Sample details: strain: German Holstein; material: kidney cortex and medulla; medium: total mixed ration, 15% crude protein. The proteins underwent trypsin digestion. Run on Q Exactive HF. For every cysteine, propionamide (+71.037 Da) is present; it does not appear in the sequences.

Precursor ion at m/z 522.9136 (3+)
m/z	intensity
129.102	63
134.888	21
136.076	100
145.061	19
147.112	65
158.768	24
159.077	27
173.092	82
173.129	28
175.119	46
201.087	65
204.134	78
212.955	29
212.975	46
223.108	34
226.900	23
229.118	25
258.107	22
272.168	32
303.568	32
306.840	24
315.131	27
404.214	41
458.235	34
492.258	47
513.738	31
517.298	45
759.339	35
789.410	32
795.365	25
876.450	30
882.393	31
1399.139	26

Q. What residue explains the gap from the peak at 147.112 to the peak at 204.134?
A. The interval measures 57.022 and matches glycine (G), residue mass 57.021.

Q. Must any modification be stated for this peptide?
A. No reportable modification.

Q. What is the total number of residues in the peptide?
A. Its length is 17 residues.

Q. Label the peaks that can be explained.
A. y(1) +K at 147.112, y(2) +G at 204.134, y(4) +AE at 404.214, y(5) +L at 517.298, y(8) +GSQ at 789.410, y(9) +S at 876.450, b(2) +AE at 201.087, b(3) +G at 258.107, y(1)-H2O at 129.102, a(2) at 173.092

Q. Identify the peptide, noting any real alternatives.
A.
1. AEGSSTASSGSQLAEGK | near certain

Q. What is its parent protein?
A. Constitutive coactivator of PPAR-gamma-like protein 1 (FAM120A, A6H7H1), residues 499 to 515.

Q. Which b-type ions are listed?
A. b2 and b3.

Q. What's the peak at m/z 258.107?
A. m/z 258.107, ion b(3), the first 3 residues (AEG), charge 1+.